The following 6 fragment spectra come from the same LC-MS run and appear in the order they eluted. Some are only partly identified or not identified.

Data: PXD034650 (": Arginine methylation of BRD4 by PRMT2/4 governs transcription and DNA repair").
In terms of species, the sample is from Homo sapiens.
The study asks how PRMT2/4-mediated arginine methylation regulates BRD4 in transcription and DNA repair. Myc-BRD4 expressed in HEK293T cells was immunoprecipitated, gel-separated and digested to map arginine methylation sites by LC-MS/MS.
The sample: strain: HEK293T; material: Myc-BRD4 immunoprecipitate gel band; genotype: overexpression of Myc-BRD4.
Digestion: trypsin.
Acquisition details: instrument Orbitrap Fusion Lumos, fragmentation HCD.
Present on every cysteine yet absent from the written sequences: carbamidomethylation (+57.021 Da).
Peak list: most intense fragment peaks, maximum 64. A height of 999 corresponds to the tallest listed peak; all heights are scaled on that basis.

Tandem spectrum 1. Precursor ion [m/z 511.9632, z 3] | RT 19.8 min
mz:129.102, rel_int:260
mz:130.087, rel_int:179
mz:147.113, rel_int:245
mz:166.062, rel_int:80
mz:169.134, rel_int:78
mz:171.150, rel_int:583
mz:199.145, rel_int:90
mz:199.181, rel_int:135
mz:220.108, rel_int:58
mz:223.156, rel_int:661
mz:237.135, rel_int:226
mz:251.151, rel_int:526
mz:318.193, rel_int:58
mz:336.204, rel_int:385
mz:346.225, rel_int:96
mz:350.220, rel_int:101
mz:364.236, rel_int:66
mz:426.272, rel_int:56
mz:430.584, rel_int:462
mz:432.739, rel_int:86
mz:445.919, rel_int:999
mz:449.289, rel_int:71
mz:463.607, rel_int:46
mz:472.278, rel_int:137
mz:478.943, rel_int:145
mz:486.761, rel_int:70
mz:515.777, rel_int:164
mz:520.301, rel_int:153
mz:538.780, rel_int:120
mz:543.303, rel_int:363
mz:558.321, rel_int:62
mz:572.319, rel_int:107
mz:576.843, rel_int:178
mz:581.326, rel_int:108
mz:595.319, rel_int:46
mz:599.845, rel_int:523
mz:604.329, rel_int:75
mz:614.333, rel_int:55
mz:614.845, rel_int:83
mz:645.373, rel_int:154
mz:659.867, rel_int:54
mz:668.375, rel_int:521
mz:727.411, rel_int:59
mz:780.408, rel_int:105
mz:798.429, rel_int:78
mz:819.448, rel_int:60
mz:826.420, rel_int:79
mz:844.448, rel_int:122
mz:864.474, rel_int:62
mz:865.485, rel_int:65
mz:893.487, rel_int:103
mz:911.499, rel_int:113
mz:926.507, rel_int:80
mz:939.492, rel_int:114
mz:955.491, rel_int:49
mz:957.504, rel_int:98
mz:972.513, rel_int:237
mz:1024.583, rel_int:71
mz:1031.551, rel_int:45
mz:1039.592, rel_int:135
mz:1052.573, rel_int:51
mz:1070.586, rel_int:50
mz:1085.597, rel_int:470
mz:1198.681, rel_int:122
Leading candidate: VVHIIQSREPS[+27.9949]LK [0.75] / VVHIIQS[+27.9949]REPSLK [0.10] / something else [0.15]
Interpreted peaks under the best match: 129.102: y1-18; 130.087: y1-17; 147.113: y1; 171.150: a2; 199.145: b2; 318.193: b3-18; 336.204: b3; 350.220: internal VHI; 364.236: internal HII; 445.919: y11^3; 449.289: b4; 472.278: y4; 478.943: y12^3; 486.761: y8^2; 543.303: y9^2; 599.845: y10^2; 659.867: y11-17^2; 668.375: y11^2; 844.448: y7; 955.491: y8-17; 972.513: y8; 1085.597: y9; 1198.681: y10

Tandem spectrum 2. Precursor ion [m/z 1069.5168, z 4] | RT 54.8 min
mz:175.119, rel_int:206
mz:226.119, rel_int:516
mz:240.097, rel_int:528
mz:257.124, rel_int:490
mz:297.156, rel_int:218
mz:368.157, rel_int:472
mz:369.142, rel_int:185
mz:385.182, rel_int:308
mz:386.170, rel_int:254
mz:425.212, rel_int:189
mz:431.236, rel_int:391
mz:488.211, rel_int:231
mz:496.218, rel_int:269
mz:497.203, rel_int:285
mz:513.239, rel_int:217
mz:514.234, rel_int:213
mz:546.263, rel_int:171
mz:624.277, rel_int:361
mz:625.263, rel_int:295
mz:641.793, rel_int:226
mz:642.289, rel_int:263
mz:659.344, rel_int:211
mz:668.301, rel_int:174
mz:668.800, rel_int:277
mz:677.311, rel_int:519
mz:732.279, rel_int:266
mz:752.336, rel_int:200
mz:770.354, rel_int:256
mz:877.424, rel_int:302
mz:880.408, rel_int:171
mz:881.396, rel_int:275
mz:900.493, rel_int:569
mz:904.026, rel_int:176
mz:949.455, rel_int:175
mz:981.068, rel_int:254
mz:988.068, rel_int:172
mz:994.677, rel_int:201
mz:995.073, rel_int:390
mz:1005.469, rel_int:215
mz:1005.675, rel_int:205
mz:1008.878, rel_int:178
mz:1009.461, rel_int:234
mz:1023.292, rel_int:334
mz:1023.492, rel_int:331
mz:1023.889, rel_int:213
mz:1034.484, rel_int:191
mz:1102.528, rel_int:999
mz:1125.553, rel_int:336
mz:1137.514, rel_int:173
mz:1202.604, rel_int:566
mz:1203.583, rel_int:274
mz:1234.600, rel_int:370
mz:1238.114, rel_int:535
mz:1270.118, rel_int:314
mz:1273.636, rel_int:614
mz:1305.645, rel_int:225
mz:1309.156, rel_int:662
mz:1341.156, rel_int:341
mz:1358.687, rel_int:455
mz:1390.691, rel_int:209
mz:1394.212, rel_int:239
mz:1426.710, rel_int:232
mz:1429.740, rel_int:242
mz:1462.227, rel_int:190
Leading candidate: QEQQQQQQQQAAAVAAAATPQAQS[-18.0106]SQPQSM[+15.9949]LDQQRELAR [0.10] / QEQQQQQQQQAAAVAAAATPQAQSS[-18.0106]QPQSM[+15.9949]LDQQRELAR [0.10] / QEQQQQQQQQAAAVAAAATPQAQSSQPQS[-18.0106]M[+15.9949]LDQQRELAR [0.10] / QEQQQQQQQQAAAVAAAATPQAQSSQPQSM[+15.9949]LD[-18.0106]QQRELAR [0.05] / something else [0.65]
Interpreted peaks under the best match: 175.119: y1; 240.097: b2-18; 297.156: internal PQA; 368.157: b3-18; 369.142: b3-17; 385.182: internal QQQ; 386.170: b3; 425.212: internal PQAQ; 496.218: b4-18; 497.203: b4-17; 513.239: internal QQQQ; 514.234: b4; 624.277: b5-18; 625.263: b5-17; 642.289: b5; 752.336: b6-18; 770.354: b6; 880.408: b7-18; 900.493: y7; 1137.514: b9-17; 1202.604: y22-64^2; 1234.600: y22^2; 1238.114: y23-64^2; 1270.118: y23^2; 1273.636: y24-64^2; 1305.645: y24^2; 1309.156: y25-64^2; 1341.156: y25^2; 1358.687: y26-64^2; 1390.691: y26^2

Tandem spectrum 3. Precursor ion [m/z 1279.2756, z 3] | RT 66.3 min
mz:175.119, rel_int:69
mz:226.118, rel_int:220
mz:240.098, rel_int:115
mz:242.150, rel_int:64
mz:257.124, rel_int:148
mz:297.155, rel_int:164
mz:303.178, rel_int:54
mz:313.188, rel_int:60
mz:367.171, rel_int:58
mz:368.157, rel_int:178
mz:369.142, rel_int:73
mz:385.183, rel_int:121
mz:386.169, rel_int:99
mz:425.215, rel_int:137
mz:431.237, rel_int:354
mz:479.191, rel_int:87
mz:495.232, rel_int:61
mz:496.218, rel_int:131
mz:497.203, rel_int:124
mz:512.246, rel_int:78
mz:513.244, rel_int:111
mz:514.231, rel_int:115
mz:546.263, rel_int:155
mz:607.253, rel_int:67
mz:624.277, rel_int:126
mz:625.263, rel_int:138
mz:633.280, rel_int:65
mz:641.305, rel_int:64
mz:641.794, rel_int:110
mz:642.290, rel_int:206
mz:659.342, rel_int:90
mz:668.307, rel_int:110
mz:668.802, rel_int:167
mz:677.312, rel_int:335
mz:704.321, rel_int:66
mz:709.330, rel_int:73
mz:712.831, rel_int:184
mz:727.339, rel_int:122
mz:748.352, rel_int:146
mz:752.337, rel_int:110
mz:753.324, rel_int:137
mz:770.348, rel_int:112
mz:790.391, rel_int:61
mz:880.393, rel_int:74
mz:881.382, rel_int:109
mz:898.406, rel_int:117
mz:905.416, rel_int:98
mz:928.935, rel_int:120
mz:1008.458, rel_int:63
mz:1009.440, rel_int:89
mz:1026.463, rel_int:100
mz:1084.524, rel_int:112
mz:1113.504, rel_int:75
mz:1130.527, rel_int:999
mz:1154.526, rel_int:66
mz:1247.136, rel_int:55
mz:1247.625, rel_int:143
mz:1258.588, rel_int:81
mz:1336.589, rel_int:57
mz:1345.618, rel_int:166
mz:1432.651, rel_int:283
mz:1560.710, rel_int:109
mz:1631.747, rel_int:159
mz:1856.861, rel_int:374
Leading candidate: QEQQQQQQQQAAAVAAAATPQAQSSQPQS[+27.9949]MLDQQR [0.90]
Theoretical neutral mass: 3834.7940 Da
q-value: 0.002
Residues whose order the peaks leave open: Q1-Q3, Q10-T19, P20-Q21, P27-Q28
Interpreted peaks: 175.119: y1; 226.118: internal PQ; 240.098: b2-18; 242.150: internal AAV; 257.124: internal QQ; 297.155: internal PQA; 303.178: y2; 313.188: internal AAAV; 368.157: b3-18; 369.142: b3-17; 385.183: internal QQQ; 386.169: b3; 425.215: internal PQAQ; 431.237: y3; 496.218: b4-18; 497.203: b4-17; 512.246: internal PQAQS; 513.244: internal QQQQ; 514.231: b4; 546.263: y4; 624.277: b5-18; 625.263: b5-17; 642.290: b5; 659.342: y5; 752.337: b6-18; 753.324: b6-17; 770.348: b6; 790.391: y6; 881.382: b7-17; 898.406: b7; 905.416: y7; 928.935: y16^2; 1008.458: b8-18; 1009.440: b8-17; 1026.463: b8; 1113.504: y9-17; 1130.527: y9; 1154.526: b9; 1258.588: y10; 1336.589: b11-17; 1345.618: y11; 1432.651: y12; 1560.710: y13; 1631.747: y14; 1856.861: y16

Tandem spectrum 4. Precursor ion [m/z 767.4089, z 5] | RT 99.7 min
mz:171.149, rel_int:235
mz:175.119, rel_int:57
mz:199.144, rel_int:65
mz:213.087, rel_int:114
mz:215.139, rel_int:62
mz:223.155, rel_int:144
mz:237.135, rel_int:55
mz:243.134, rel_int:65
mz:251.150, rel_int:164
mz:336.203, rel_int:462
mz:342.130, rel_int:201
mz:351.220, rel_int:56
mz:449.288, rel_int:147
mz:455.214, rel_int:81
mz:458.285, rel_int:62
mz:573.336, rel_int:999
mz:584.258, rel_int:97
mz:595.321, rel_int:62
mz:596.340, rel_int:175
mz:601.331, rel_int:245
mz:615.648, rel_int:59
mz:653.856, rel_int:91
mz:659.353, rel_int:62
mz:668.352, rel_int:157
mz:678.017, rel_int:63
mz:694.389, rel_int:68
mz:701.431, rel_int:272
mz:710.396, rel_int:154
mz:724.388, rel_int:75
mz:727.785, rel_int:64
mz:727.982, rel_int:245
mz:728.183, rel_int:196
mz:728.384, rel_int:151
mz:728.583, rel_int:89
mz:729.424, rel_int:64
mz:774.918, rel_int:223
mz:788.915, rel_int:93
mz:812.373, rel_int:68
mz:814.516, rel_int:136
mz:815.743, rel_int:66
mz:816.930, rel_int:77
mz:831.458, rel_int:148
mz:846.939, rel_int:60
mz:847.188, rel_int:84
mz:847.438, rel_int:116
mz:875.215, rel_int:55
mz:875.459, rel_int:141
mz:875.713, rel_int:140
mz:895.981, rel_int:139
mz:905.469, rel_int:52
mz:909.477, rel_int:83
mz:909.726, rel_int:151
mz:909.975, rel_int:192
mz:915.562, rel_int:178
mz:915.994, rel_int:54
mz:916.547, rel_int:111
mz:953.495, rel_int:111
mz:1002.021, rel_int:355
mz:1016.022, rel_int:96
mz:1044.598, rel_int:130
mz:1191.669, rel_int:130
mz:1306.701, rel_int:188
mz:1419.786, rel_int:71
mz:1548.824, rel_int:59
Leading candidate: VVHIIQSREPS[+27.9949]LKNSNPDEIEIDFETLKPSTLR [0.40] / VVHIIQS[+27.9949]REPSLKNSNPDEIEIDFETLKPSTLR [0.40] / something else [0.20]
Interpreted peaks under the best match: 171.149: a2; 175.119: y1; 199.144: b2; 213.087: internal PS[+27.9949]; 215.139: internal TL; 223.155: internal HI-28; 237.135: internal VH; 243.134: internal EI; 251.150: internal HI; 336.203: b3; 342.130: internal EPS[+27.9949]; 351.220: y6^2; 449.288: b4; 455.214: internal EPS[+27.9949]L; 458.285: y8^2; 573.336: y5; 584.258: internal PDEIE; 596.340: y10^2; 653.856: y11^2; 668.352: y17^3; 694.389: b12^2; 701.431: y6; 710.396: y12^2; 727.785: y31^5; 727.982: y31^5 13C; 728.183: y31^5 13C2; 728.384: y31^5 13C3; 774.918: y13^2; 814.516: y7; 831.458: y14^2; 895.981: y15^2; 915.562: y8; 915.994: b16^2; 953.495: y16^2; 1002.021: y17^2; 1044.598: y9; 1191.669: y10; 1306.701: y11; 1419.786: y12; 1548.824: y13

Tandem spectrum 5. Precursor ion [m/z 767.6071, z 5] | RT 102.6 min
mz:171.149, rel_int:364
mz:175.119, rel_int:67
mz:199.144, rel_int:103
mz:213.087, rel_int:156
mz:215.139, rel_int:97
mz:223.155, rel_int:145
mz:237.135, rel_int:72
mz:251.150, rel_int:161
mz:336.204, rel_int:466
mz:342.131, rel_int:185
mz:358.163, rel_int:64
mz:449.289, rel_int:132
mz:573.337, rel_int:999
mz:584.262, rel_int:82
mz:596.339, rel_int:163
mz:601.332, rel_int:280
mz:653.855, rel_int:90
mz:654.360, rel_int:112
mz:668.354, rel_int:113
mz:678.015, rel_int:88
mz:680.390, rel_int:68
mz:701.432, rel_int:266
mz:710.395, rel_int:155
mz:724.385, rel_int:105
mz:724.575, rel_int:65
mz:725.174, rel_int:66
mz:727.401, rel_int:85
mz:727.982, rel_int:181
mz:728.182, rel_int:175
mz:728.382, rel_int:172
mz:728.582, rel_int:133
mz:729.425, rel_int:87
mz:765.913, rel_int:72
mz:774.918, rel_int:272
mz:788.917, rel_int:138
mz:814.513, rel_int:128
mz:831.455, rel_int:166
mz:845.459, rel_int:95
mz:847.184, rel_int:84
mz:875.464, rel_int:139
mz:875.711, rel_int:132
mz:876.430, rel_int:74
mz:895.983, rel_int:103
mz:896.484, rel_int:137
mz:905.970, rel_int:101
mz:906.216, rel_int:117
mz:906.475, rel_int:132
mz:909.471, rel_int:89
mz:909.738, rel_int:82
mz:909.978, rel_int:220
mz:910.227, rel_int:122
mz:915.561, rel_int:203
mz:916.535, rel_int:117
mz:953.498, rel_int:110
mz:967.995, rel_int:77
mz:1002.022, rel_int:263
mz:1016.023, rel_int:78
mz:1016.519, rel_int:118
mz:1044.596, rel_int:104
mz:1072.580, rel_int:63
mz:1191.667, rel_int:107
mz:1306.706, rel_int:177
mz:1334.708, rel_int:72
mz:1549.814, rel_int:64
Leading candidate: VVHIIQAREPSLRDSN[+0.9840]PEEIEIDFETLKPSTLR isolated at M+1 [0.60] / VVHIIQ[+0.9840]AREPSLRDSNPEEIEIDFETLKPSTLR isolated at M+1 [0.20] / VVHIIQAREPSLRDSNPEEIEIDFETLKPSTLR isolated at M+2 [0.05]
Interpreted peaks under the best match: 171.149: a2; 175.119: y1; 199.144: b2; 213.087: internal N[+0.9840]P; 215.139: internal TL; 223.155: internal HI-28; 237.135: internal VH; 251.150: internal HI; 336.204: b3; 342.131: internal N[+0.9840]PE; 358.163: internal EID; 449.289: b4; 573.337: y5; 596.339: y10^2; 653.855: y11^2; 654.360: y11^2 13C; 701.432: y6; 710.395: y12^2; 765.913: y13-18^2; 774.918: y13^2; 814.513: y7; 831.455: y14^2; 895.983: y15^2; 896.484: y15^2 13C; 915.561: y8; 1044.596: y9; 1191.667: y10; 1306.706: y11

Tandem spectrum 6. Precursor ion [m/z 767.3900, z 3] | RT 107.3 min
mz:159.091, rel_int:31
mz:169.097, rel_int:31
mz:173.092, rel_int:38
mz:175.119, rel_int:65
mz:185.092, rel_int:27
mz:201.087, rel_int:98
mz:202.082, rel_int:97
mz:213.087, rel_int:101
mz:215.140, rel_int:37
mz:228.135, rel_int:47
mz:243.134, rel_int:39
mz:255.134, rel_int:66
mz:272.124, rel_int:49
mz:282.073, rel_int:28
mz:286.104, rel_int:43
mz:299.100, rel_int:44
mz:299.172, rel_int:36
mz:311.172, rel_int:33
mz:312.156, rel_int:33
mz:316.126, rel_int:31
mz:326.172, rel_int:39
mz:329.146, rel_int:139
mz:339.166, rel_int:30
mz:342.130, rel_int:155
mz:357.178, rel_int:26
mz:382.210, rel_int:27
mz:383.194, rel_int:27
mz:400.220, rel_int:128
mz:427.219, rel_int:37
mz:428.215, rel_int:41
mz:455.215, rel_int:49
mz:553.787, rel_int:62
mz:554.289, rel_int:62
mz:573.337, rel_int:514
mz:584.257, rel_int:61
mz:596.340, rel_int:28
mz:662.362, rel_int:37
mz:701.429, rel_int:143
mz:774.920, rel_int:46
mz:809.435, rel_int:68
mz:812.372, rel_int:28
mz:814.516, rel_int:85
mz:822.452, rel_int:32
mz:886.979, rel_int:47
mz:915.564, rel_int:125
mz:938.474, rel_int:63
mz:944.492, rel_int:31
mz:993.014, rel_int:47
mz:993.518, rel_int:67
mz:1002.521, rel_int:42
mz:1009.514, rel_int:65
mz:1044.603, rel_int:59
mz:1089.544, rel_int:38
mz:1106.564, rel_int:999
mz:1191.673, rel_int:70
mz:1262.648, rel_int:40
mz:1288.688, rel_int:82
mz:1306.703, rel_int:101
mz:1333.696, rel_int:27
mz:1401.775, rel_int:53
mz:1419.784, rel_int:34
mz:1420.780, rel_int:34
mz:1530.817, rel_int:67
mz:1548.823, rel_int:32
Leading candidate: unknown